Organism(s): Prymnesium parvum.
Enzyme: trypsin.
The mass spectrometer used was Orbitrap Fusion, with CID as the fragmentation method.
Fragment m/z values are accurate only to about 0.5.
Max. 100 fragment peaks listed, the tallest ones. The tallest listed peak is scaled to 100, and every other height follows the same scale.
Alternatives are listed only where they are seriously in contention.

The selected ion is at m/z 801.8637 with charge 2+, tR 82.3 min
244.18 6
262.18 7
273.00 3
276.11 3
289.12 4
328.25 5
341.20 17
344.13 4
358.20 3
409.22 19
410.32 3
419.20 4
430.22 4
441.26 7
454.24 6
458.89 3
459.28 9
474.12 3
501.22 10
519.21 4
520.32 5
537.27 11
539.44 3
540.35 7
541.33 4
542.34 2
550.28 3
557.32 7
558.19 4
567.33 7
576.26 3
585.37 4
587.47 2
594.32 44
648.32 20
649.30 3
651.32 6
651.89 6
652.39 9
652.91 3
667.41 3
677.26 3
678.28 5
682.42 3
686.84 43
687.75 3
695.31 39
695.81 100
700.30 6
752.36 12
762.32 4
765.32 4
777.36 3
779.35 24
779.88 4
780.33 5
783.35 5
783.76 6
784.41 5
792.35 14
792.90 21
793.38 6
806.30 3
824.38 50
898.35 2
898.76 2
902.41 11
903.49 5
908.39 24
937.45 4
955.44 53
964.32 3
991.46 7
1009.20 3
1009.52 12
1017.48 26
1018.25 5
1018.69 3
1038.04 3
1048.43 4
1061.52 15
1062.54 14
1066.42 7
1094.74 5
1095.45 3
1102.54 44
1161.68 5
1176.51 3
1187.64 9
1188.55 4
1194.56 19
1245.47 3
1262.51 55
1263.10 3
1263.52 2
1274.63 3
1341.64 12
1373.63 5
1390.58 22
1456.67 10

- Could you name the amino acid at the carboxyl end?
  Lysine, K.

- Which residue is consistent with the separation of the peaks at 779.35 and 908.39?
  The step is 129.04; glutamate (E) has residue mass 129.04 and matches it.

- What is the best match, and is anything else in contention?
  1) VIQC(cam)FMETGQFDK (0.99)

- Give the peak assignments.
  y_2-H2O = 244.18 | y_2 = 262.18 | b_3 = 341.20 | y_3 = 409.22 | y_3 iso1 = 410.32 | b_4 = 501.22 | y_4-NH3 = 520.32 | y_4 = 537.27 | y_5-H2O = 576.26 | y_5 = 594.32 | b_5 = 648.32 | b_5 iso1 = 649.30 | y_6-H2O = 677.26 | y_6-NH3 = 678.28 | y_11-H2O^2 = 686.84 | y_6 = 695.31 | y_11^2 = 695.81 | y_12^2 = 752.36 | b_6-NH3 = 762.32 | b_6 = 779.35 | parent-H2O^2 = 792.90 | y_7-H2O = 806.30 | y_7 = 824.38 | b_7 = 908.39 | y_8-H2O = 937.45 | y_8 = 955.44 | b_8-H2O = 991.46 | b_8 = 1009.52 | b_9-H2O = 1048.43 | b_9 = 1066.42 | y_9 = 1102.54 | b_10-H2O = 1176.51 | b_10 = 1194.56 | y_10-NH3 = 1245.47 | y_10 = 1262.51 | b_11 = 1341.64 | y_11-NH3 = 1373.63 | y_11 = 1390.58 | b_12 = 1456.67

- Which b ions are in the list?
  b3, b4, b5, b6, b7, b8, b9, b10, b11 and b12.